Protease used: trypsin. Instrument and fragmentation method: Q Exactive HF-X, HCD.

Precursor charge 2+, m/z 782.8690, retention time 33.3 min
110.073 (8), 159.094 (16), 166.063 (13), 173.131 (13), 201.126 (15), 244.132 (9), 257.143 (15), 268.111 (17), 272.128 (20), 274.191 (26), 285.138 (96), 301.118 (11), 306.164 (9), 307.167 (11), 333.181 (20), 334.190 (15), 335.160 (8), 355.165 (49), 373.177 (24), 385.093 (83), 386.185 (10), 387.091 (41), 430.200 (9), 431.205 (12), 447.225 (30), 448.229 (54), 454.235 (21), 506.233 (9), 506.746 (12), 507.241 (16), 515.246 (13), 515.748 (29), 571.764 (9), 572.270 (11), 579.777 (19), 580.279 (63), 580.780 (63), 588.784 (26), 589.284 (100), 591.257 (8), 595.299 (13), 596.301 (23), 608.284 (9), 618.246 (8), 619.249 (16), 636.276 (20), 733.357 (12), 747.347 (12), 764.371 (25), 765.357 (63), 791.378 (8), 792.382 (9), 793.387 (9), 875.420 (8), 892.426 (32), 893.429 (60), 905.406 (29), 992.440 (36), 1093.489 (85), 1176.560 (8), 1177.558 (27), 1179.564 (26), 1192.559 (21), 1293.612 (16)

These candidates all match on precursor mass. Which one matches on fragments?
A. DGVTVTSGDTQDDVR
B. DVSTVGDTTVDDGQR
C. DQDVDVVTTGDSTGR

DGVTVTSGDTQDDVR, option A. Per candidate, the matched b and y ions number 9 for A, 0 for B and 2 for C.

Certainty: 99%
Annotation: 244.132 = a3, 272.128 = b3, 274.191 = y2, 355.165 = b4-H2O, 373.177 = b4, 454.235 = b5-H2O, 733.357 = y6, 905.406 = y8, 992.440 = y9, 1093.489 = y10, 1192.559 = y11, 1293.612 = y12